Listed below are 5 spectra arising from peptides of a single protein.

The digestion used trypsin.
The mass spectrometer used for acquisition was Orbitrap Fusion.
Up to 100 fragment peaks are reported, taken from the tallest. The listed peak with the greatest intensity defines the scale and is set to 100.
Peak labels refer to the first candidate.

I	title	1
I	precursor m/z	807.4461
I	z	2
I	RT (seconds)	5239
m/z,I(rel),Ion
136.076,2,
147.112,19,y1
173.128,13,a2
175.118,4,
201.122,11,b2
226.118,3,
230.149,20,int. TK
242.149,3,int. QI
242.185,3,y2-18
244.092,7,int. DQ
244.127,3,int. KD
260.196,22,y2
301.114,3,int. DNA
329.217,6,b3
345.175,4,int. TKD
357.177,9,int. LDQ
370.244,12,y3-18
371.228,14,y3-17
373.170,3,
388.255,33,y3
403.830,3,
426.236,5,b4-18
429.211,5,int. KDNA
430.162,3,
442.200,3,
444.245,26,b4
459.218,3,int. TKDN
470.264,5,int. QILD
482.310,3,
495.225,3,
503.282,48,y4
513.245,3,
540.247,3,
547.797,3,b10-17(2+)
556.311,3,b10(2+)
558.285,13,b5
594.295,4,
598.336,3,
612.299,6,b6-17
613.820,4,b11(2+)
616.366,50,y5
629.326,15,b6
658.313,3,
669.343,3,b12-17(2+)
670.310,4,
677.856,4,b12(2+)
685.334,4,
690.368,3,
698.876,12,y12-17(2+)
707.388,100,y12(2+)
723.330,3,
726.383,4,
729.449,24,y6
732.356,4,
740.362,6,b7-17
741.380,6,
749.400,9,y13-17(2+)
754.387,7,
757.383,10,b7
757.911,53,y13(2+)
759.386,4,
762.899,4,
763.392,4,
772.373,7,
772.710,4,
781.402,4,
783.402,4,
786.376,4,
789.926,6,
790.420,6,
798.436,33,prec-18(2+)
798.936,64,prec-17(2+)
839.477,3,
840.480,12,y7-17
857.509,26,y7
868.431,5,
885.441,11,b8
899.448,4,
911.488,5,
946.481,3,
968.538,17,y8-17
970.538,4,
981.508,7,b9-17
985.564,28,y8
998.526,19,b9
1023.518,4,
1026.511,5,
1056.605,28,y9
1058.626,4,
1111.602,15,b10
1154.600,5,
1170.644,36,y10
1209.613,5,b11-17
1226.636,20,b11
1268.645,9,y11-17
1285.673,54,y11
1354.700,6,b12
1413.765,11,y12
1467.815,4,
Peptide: VTKDNAQQILDQLK, 99%

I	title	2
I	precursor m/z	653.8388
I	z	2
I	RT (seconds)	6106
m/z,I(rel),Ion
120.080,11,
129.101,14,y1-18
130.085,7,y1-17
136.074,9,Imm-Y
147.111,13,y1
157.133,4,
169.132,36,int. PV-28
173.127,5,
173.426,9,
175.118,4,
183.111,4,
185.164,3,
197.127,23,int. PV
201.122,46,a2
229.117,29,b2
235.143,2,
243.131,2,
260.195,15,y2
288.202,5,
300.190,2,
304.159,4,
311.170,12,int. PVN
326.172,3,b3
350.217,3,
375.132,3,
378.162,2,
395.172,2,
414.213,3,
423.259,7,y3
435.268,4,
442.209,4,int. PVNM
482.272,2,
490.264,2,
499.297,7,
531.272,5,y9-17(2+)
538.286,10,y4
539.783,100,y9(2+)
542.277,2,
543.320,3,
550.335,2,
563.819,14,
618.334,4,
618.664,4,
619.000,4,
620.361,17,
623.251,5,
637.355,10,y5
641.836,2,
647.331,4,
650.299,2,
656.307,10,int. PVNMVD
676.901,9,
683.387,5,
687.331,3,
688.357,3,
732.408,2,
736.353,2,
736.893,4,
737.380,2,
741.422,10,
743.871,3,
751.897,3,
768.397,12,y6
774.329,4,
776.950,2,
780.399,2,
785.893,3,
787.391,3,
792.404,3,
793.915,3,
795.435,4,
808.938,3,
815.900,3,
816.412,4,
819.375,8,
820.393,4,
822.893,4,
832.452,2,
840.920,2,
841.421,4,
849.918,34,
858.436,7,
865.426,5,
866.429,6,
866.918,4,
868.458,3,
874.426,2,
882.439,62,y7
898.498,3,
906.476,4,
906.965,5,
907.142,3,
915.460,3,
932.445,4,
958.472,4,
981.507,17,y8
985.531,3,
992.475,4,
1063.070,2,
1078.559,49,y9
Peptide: VEPVNMVDYIK, 99%

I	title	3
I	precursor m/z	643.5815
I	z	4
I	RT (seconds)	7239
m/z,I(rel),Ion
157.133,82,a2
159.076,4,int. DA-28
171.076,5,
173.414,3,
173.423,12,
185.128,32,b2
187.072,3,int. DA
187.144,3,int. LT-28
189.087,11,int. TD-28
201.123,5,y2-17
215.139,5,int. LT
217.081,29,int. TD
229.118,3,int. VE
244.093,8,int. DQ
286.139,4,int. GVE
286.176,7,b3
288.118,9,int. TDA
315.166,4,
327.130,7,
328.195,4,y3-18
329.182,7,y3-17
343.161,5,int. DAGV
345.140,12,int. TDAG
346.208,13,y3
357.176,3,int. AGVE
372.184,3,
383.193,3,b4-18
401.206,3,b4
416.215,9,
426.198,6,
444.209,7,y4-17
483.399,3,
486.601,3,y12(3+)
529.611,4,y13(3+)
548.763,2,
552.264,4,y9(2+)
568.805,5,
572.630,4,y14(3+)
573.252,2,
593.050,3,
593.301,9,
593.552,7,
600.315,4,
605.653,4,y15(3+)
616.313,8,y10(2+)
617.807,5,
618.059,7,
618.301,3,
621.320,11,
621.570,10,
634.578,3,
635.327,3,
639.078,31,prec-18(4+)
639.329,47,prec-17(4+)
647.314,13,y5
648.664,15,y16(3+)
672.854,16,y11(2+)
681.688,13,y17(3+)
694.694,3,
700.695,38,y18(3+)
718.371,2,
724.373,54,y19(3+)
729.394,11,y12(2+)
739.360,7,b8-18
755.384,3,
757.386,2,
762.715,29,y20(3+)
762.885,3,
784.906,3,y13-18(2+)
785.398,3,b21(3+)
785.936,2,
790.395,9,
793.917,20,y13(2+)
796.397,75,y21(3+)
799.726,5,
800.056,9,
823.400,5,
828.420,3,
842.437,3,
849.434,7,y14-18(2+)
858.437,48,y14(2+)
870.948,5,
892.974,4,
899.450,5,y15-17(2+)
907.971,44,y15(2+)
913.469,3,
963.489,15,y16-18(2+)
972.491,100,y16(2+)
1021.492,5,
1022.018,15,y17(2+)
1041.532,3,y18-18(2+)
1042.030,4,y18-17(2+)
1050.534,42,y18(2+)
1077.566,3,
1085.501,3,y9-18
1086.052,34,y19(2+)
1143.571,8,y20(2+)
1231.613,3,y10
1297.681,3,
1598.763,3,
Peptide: ALTDAGVEVEELLKQRGDWDQAK, 99%

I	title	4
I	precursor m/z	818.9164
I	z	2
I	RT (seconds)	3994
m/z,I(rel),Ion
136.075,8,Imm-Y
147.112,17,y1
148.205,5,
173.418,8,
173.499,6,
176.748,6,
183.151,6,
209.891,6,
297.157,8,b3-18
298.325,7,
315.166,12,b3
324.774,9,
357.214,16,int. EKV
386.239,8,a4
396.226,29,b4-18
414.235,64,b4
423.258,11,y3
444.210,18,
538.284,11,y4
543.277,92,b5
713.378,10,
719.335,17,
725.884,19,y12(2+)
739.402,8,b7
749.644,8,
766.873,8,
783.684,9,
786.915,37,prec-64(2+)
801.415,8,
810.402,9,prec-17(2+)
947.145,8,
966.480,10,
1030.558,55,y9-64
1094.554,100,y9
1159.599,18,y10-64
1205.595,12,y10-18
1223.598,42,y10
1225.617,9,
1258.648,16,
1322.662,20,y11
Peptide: GEKVEPVNM[+15.9949]VDYIK, 99%

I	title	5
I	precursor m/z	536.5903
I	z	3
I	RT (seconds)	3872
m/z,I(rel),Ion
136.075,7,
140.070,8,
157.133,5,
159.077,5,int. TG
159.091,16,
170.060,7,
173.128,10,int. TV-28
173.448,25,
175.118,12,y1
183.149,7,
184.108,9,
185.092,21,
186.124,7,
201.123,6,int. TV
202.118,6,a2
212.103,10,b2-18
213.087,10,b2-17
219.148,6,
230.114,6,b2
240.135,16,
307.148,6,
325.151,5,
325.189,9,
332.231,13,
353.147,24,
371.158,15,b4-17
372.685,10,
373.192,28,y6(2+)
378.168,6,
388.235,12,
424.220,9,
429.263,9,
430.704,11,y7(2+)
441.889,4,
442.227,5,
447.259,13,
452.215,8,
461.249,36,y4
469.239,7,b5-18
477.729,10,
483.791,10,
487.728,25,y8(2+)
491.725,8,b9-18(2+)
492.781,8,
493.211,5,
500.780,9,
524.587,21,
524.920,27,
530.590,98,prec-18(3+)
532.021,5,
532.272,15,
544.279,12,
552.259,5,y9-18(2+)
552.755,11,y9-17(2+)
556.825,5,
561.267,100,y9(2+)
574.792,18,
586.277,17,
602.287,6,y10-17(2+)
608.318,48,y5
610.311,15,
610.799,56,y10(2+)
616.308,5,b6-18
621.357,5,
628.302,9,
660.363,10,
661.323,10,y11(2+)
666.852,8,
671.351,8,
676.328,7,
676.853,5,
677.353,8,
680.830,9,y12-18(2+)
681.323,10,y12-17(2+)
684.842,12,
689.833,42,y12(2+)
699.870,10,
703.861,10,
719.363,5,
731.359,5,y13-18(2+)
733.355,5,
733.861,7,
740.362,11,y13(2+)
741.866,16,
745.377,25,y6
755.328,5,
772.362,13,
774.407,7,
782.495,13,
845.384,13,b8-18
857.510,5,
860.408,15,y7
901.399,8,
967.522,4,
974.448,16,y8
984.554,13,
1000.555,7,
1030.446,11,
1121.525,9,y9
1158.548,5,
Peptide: QTGTVFNDHFSQAR, 99%

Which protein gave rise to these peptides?
D-galactose/methyl-galactoside binding periplasmic protein MglB (ABID13_000051, A0A3E2VFC3, Enterocloster citroniae).

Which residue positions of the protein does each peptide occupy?
ALTDAGVEVEELLKQRGDWDQAK (236-258), QTGTVFNDHFSQAR (323-336), GEKVEPVNMVDYIK (348-361), VEPVNMVDYIK (351-361), VTKDNAQQILDQLK (362-375).

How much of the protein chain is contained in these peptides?
In residues: 65 of 375, or 17%.